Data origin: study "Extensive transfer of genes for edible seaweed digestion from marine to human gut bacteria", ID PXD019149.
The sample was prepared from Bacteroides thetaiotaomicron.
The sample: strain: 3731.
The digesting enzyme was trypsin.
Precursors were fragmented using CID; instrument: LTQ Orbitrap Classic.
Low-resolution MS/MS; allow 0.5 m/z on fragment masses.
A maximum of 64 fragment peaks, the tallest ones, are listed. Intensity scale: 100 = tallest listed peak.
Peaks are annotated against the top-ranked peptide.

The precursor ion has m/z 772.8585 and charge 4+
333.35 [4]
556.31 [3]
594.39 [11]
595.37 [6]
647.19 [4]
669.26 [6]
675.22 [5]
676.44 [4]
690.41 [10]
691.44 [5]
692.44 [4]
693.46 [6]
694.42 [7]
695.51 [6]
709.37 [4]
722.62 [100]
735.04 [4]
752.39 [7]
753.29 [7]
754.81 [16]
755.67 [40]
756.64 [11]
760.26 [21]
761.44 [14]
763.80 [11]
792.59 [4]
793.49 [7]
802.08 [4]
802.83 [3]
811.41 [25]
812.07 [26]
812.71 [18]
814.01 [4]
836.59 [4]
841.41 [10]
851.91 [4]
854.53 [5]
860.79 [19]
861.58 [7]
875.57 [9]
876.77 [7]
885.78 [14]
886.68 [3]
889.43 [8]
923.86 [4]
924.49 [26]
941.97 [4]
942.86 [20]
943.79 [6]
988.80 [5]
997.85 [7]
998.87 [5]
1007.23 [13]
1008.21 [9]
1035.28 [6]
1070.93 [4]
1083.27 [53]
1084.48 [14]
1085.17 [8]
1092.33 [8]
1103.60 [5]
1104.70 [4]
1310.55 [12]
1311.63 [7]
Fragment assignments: 690.41 y18^3, 1083.27 y19^2, 722.62 y19^3, 811.41 b7, 924.49 b8, 1092.33 b10, 760.26 y13^2 or y20^3
Assignment: GDKFDFTIPADEAYGAYDEQHVFDLPK, 90%
PTMs: none; Theoretical neutral mass: 3087.4138 Da; Precursor mass error: -2.9 ppm; Matched intensity: 34%; Cleavages seen: 4 of 26; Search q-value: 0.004; Neutral mass: 3087.405 Da; Residues the ladder does not order: G1-T7, D11-K27